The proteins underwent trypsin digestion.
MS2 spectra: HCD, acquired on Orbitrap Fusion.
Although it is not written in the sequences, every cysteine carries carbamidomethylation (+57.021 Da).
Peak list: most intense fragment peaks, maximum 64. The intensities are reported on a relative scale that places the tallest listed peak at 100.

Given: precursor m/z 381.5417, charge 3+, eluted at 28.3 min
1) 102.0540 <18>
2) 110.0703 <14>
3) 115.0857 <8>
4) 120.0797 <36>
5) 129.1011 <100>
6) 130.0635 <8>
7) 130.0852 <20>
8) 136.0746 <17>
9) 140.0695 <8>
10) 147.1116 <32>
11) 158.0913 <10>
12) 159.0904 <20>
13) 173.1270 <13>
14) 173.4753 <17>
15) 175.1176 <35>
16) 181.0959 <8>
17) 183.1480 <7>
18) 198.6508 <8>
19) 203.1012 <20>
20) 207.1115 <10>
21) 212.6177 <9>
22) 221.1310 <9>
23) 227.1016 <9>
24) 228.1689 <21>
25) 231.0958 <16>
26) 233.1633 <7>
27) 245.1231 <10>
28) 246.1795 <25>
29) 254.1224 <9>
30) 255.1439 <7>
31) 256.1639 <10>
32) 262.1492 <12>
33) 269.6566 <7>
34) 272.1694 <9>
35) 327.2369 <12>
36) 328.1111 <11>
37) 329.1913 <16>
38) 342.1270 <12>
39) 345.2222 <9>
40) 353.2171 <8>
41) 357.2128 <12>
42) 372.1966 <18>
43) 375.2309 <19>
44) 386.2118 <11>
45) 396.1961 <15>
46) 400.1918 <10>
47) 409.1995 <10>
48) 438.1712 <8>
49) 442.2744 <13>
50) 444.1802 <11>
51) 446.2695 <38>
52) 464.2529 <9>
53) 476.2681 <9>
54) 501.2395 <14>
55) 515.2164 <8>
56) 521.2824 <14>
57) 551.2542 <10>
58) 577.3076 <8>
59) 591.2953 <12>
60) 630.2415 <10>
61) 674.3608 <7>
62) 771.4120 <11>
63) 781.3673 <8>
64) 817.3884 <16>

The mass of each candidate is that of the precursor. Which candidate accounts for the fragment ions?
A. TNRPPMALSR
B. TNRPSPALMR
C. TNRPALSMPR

A. Matched b and y ions by option: 10 for A, 6 for B and 7 for C.

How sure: 0.99
Peak annotations: 158.0913: y1-NH3, 175.1176: y1, 245.1231: y2-NH3, 262.1492: y2, 372.1966: b3, 375.2309: y3, 386.2118: y7^2, 446.2695: y4, 521.2824: y9^2, 577.3076: y5, 674.3608: y6, 771.4120: y7